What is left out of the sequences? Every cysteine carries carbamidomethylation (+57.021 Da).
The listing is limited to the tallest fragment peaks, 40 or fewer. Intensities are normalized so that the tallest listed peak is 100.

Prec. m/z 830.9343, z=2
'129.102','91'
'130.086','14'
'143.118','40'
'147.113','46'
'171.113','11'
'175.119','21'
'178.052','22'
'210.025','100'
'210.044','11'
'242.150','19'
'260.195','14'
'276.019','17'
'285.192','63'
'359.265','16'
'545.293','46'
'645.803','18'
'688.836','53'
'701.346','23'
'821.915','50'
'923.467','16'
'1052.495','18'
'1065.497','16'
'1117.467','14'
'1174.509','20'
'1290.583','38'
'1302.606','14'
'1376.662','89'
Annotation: {"y1-18": 129.102, "y1-17": 130.086, "y1": 147.113, "y2": 260.195, "b3": 285.192, "y3": 359.265, "y12^2": 688.836, "b13^2": 701.346, "prec-18^2": 821.915, "b11": 1174.509, "b12": 1302.606, "y12": 1376.662}
Proposed peptide: KGVPSTQDDMDKVLK, 0.90
Error: +2.3 ppm
Share of listed intensity explained: 55%
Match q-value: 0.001
Organism: Drosophila melanogaster
Observed mass: 1659.854 Da
Stretches of unproven order: K1-V3, P4-D11

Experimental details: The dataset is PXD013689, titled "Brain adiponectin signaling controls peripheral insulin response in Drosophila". The sample under study is from Drosophila melanogaster. Sample details: material: whole larvae lysate; extract: anti-Myc immunoprecipitation. Protease for the digest: trypsin. The instrument was Q Exactive.